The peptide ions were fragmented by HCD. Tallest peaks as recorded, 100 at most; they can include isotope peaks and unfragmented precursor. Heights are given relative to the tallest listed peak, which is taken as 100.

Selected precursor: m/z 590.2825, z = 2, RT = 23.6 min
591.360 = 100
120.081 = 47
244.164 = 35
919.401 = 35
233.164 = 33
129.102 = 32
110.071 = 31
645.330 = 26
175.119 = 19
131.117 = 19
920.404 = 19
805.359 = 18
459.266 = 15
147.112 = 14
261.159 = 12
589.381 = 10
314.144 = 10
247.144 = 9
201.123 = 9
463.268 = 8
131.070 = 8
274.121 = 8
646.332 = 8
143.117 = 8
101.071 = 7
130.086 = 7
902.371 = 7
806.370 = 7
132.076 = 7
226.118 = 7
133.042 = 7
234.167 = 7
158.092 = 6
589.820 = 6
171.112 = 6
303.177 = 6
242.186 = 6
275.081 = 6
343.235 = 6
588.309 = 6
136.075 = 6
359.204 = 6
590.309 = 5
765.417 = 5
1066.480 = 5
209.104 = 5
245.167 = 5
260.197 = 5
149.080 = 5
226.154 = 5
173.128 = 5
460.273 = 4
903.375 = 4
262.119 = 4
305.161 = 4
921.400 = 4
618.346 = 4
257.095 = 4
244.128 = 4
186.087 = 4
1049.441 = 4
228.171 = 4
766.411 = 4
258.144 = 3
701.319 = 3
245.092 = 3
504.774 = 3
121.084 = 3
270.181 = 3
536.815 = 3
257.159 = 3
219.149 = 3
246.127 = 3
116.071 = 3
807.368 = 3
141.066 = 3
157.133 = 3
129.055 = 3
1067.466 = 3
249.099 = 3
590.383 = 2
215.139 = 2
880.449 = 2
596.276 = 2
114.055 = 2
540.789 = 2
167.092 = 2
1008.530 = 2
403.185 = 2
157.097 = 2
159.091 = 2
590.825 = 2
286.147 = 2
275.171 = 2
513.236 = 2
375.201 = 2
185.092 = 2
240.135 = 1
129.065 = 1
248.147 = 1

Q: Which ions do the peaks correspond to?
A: 175.119 y1 +R, 303.177 y2 +Q, 459.266 y4 +GV, 588.309 y5 +E, 645.330 y6 +G, 805.359 y7 +C[+57.0215], 403.185 y7++, 919.401 y8 +N, 1066.480 y9 +F, 261.159 b2 +LF, 375.201 b3 +N, 158.092 y1-NH3, 286.147 y2-NH3, 902.371 y8-NH3, 1049.441 y9-NH3, 233.164 a2, 101.071 Imm-Q, 120.081 Imm-F, 133.042 Imm-C(cam), 121.084 Imm-F isotope, 234.167 a2 isotope, 460.273 y4 isotope, 646.332 y6 isotope, 903.375 y8-NH3 isotope, 920.404 y8 isotope, 921.400 y8 2nd isotope

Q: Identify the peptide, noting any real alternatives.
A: LFNC[+57.0215]GEGVQR (0.99)

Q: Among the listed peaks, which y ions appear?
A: y1, y2, y4, y5, y6, y7, y8 and y9.